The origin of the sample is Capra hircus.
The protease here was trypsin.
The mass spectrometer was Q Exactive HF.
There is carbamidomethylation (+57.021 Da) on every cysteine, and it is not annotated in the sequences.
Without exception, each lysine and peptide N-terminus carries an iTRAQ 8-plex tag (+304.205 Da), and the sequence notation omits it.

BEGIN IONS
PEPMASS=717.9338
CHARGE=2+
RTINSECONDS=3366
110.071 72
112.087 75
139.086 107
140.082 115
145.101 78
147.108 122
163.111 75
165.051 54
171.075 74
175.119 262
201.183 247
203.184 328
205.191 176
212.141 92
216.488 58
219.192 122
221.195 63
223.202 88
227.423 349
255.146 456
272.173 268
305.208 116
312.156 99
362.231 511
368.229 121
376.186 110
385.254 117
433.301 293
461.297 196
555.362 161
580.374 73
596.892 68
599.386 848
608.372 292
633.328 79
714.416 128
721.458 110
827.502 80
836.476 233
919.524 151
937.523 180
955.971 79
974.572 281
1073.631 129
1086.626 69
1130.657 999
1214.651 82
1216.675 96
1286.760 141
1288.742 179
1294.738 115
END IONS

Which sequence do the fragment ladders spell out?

A precursor at m/z 717.9338 with charge 2+ means a neutral mass of 1433.853 Da.

y series read C-terminus first; origin at water plus a proton (19.018):
y1 175.119: +156.101 = R
y2 272.173: +97.054 = P
y3 385.254: +113.081 = L/I
y5 599.386: +214.132 = a gap that fits L/I + T (order open)
y6 714.416: +115.030 = D
y7 827.502: +113.086 = L/I
y8 974.572: +147.070 = F
y9 1073.631: +99.059 = V
The last y ion falls 361.23 short of MH+, which corresponds to G with the terminal +304.21

The b ions, taken from the N-terminus, build up from a proton (1.007):
b1 362.231: +361.224 = G with the terminal +304.21
b2 461.297: +99.066 = V
b3 608.372: +147.075 = F
b4 721.458: +113.086 = L/I
b5 836.476: +115.018 = D
b6 937.523: +101.047 = T

From b 937.523, y 385.254 and the neutral mass: 113.09 = L/I

Answer: the peptide is GVFLDTILPR, with calculated mass 1433.855 Da. The mass differences alone cannot distinguish L from I.

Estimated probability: 99%
Peaks accounted for:
  599.386 y5
  362.231 b1
  255.146 y2-17
  433.301 a2
  608.372 b3
  974.572 y8
  272.173 y2
  175.119 y1
  836.476 b5
  461.297 b2
  937.523 b6
  919.524 b6-18
  1073.631 y9
  714.416 y6
  368.229 y3-17
  385.254 y3
  376.186 internal FLD
  721.458 b4
  827.502 y7
  112.087 immonium R-17
  580.374 a3